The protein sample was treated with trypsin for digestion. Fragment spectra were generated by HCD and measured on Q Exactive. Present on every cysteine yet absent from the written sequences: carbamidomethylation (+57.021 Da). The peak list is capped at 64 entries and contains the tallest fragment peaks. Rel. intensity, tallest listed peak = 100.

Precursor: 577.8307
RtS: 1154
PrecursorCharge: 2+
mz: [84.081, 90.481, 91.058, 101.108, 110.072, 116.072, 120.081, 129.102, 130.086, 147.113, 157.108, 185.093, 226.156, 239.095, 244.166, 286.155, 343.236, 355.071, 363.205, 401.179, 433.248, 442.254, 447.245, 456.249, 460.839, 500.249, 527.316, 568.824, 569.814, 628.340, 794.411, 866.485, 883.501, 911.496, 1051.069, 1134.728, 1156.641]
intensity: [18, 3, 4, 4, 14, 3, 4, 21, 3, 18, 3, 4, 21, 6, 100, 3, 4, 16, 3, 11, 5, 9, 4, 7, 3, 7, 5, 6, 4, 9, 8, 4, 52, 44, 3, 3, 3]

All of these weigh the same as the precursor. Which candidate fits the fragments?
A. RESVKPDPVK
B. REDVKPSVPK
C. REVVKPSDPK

Answer: B
Matched b and y ions by option: 3 for A, 11 for B and 5 for C.

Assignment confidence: 0.99
Annotation:
147.113: y_1+
244.166: y_2+
343.236: y_3+
527.316: y_5+
286.155: b_2+
401.179: b_3+
500.249: b_4+
628.340: b_5+
363.205: b_6++
911.496: b_8+
456.249: b_8++
129.102: y_1-H2O+
130.086: y_1-NH3+
226.156: y_2-H2O+
794.411: b_7-H2O+
447.245: b_8-H2O++
883.501: a_8+
568.824: p-H2O++
185.093: PS internal
84.081: immonium K-NH3
101.108: immonium K